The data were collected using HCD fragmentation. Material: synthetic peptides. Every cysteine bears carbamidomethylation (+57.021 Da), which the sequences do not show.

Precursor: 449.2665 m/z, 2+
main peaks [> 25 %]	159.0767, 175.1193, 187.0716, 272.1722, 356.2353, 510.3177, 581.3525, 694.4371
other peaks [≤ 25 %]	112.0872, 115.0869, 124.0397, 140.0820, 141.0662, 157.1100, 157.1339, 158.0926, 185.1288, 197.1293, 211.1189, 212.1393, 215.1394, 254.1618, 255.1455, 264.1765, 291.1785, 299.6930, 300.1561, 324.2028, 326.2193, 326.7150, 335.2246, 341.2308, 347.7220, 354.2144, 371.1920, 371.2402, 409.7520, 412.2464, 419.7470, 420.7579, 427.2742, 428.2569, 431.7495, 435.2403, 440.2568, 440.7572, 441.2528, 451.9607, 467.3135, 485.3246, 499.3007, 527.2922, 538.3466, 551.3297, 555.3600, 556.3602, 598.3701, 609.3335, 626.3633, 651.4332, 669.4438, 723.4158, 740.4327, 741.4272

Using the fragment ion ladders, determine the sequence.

Neutral precursor mass: 896.518 Da, from m/z 449.2665 at charge 2+.

y series, C-terminal end first, starting from the mass of water plus a proton (19.018):
y1 175.1193: +156.1015 = R
y2 272.1722: +97.0529 = P
y3 371.2402: +99.0680 = V
Subtract the last y ion from the whole peptide (MH+): 526.29 = a gap that this step does not resolve

b ions: N-terminus first, starting mass one proton (1.007):
b ion 187.0716: +186.0643 = a gap that could be W, or A + D, or E + G
b ion 300.1561: +113.0845 = L/I
b ion 371.1920: +71.0359 = A
b ion 527.2922: +156.1002 = R
b ion 626.3633: +99.0711 = V
b ion 723.4158: +97.0525 = P
The gap from the last b ion to the whole peptide (MH+, less water) is 156.10, which corresponds to R

Together the steps give {186.0643}LARVPR, with each open stretch written as its mass. L is written for L/I.

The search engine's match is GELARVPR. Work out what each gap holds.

The gap of 186.0643 is GE, calculated 186.064.
Calculated mass 896.519 Da; observed 896.518 Da.

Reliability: almost certain, 99%
Explained peaks: Imm-R-NH3 = 112.0872, y1-H2O = 157.1100, internal-LA-CO = 157.1339, y1-NH3 = 158.0926, a2 = 159.0767, y1 = 175.1193, internal-LA = 185.1288, b2 = 187.0716, internal-VP = 197.1293, y2-H2O = 254.1618, y2-NH3 = 255.1455, y4 2+ = 264.1765, y2 = 272.1722, y5-NH3 2+ = 291.1785, y5 2+ = 299.6930, b3 = 300.1561, internal-LAR = 341.2308, y6-NH3 2+ = 347.7220, y3-NH3 = 354.2144, y6 2+ = 356.2353, b4 = 371.1920, y3 = 371.2402, y7-NH3 2+ = 412.2464, y7 2+ = 420.7579, p-NH3 2+ = 440.7572, a5 = 499.3007, y4-NH3 = 510.3177, b5 = 527.2922, y5-NH3 = 581.3525, a6 = 598.3701, b6-NH3 = 609.3335, b6 = 626.3633, y6-NH3 = 694.4371, b7 = 723.4158